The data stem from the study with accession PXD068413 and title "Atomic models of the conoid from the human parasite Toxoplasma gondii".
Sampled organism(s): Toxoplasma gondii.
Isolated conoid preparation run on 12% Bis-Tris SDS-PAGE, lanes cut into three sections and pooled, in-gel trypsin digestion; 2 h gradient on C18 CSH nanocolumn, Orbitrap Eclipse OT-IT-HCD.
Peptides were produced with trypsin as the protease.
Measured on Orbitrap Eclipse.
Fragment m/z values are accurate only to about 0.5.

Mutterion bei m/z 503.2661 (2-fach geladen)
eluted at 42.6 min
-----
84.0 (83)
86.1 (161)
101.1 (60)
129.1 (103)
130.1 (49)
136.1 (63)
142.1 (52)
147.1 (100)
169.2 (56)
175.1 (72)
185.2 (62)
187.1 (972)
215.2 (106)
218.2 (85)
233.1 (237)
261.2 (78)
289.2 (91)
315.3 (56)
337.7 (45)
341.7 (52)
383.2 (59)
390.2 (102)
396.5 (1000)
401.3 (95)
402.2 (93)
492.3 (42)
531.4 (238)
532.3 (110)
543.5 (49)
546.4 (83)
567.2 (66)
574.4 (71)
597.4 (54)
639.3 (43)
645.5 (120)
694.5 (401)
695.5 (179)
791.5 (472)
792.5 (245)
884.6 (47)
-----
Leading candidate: DVPYELAAK, 99%
Mods: none
Calculated monoisotopic mass: 1004.5179 Da
Precursor error: -0.2 ppm
Explained intensity: 70%
Backbone bonds with an ion: 6 of 8
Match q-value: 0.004
Taxon: Toxoplasma gondii
Stretches of unproven order: D1-V2, E5-L6
Matched peaks: imm. L/I = 86.1, y1-H2O+ = 129.1, imm. Y = 136.1, y1+ = 147.1, a2+ = 187.1, b2+ = 215.2, y2+ = 218.2, y3+ = 289.2, y7++ = 396.5, y5+ = 531.4, y5+ M+1 = 532.3, y6+ = 694.5, y6+ M+1 = 695.5, y7+ = 791.5, y7+ M+1 = 792.5